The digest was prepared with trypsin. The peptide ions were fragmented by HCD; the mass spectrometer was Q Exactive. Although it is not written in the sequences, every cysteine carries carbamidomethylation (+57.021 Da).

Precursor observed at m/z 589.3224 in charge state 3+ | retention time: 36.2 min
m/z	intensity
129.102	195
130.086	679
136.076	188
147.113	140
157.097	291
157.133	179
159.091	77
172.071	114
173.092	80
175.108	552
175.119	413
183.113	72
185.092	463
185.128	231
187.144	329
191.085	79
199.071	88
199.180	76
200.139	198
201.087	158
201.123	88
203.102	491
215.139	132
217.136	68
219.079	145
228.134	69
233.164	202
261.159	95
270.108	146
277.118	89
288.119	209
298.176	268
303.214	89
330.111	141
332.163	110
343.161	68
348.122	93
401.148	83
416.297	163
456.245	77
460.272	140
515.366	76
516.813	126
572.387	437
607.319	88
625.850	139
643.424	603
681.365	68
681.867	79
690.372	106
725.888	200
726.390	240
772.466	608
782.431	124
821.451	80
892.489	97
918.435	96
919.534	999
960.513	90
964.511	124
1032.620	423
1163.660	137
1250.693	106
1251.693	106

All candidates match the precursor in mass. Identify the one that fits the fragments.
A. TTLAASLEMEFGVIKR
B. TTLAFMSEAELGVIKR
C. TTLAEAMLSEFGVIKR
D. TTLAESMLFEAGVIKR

Best fit: D
The b and y ions that match come to 9 for A, 9 for B, 11 for C and 18 for D.

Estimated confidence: confident, 99%
Marked peaks: 175.119 [y(1)] | 303.214 [y(2)] | 416.297 [y(3)] | 515.366 [y(4)] | 572.387 [y(5)] | 643.424 [y(6)] | 772.466 [y(7)] | 919.534 [y(8)] | 460.272 [y(8)(2+)] | 1032.620 [y(9)] | 516.813 [y(9)(2+)] | 1163.660 [y(10)] | 1250.693 [y(11)] | 625.850 [y(11)(2+)] | 690.372 [y(12)(2+)] | 725.888 [y(13)(2+)] | 782.431 [y(14)(2+)] | 203.102 [b(2)] | 200.139 [y(3)-NH3(2+)] | 681.365 [y(12)-H2O(2+)] | 185.092 [b(2)-H2O] | 298.176 [b(3)-H2O] | 175.108 [a(2)] | 129.102 [int(GV-CO)] | 157.097 [int(GV)] | 157.133 [int(LA-CO)] | 173.092 [int(AE-CO)] | 185.128 [int(LA)] | 187.144 [int(TL-CO)] | 191.085 [int(SM-CO)] | 201.087 [int(AE)] | 215.139 [int(TL)] | 219.079 [int(SM)] | 228.134 [int(AGV)] | 233.164 [int(LF-CO)] | 261.159 [int(LF)] | 270.108 [int(AES-H2O)] | 277.118 [int(FE)] | 288.119 [int(AES)] | 330.111 [int(ESM-H2O)] | 332.163 [int(SML)] | 348.122 [int(ESM)] | 681.867 [y(12)-H2O(2+)+i] | 726.390 [y(13)(2+)+i] | 1251.693 [y(11)+i]